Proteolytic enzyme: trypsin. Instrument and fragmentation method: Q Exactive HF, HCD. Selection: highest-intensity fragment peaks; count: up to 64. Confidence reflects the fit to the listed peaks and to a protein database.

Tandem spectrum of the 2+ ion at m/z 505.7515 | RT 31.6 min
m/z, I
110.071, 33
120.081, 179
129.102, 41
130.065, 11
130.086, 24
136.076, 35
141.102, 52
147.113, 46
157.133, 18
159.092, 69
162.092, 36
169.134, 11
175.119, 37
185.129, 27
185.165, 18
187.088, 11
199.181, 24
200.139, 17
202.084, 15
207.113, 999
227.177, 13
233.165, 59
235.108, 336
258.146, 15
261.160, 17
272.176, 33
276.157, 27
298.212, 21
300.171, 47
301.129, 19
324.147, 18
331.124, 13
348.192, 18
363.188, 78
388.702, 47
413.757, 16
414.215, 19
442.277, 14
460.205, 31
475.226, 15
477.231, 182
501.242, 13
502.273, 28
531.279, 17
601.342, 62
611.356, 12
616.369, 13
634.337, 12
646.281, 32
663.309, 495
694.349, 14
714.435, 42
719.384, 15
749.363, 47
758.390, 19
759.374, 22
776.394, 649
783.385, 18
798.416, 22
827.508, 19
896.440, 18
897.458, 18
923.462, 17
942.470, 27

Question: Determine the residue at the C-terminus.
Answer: K, lysine.

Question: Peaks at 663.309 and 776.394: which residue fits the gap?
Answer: The observed gap, 113.085, agrees with the residue mass of leucine or isoleucine (L/I), 113.084.

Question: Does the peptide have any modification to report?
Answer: Nope.

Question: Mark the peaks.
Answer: 147.113 is y1 +K | 276.157 is y2 +E | 363.188 is y3 +S | 477.231 is y4 +N | 663.309 is y5 +W | 776.394 is y6 +L | 388.702 is y6++ | 923.462 is y7 +F | 235.108 is b2 +SF | 348.192 is b3 +L | 129.102 is y1-H2O | 130.086 is y1-NH3 | 258.146 is y2-H2O | 460.205 is y4-NH3 | 646.281 is y5-NH3 | 758.390 is y6-H2O | 759.374 is y6-NH3 | 207.113 is a2 | 202.084 is internal-NS | 233.165 is internal-FL-CO | 261.160 is internal-FL | 272.176 is internal-LW-CO | 300.171 is internal-LW | 301.129 is internal-WN | 331.124 is internal-NSE | 414.215 is internal-LWN | 501.242 is internal-LWNS | 120.081 is immonium F | 159.092 is immonium W

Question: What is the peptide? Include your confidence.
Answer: SFLWNSEK
How sure: confident, 99%
Could also be: none found